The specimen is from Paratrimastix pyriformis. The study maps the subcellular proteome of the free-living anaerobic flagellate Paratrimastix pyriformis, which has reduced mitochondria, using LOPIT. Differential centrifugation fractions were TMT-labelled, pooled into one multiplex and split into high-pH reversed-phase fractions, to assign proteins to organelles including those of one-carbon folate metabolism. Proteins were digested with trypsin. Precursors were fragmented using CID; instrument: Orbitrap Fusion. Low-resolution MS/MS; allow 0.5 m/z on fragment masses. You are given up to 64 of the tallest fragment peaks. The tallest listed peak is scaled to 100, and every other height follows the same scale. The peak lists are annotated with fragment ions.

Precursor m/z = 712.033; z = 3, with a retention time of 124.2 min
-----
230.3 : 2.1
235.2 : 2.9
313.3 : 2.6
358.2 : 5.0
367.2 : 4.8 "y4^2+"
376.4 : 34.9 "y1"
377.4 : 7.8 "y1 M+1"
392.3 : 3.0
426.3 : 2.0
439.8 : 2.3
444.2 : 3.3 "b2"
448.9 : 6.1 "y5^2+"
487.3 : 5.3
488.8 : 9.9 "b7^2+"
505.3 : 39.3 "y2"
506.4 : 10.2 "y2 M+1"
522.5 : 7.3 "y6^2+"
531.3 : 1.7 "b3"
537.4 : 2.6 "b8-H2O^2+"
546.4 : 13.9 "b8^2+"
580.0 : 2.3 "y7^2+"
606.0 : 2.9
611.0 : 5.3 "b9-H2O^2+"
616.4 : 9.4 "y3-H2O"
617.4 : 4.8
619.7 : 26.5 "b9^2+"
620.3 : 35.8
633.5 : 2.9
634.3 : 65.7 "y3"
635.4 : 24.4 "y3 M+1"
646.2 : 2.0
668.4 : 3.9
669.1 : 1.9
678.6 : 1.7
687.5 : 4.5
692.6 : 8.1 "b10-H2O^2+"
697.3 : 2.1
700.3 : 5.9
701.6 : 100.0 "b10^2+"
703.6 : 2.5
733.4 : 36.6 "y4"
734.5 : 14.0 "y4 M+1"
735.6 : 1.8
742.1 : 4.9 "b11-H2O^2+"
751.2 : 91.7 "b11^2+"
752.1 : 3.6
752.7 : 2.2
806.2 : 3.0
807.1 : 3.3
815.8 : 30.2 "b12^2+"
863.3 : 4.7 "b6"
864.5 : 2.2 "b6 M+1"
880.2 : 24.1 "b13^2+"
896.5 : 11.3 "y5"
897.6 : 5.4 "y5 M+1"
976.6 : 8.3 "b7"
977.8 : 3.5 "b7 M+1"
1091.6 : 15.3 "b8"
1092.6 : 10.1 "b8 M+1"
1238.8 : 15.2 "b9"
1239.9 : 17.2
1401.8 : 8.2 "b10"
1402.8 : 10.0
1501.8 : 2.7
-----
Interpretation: (+229.16)-TLSDC(+57.02)GLDFYVEEK(+229.16)
Probability: 0.99
Calculated mass: 2133.0706 Da
Protein: Uncharacterized protein (PAPYR_829, A0ABQ8UW42)
Observed mass: 2133.077 Da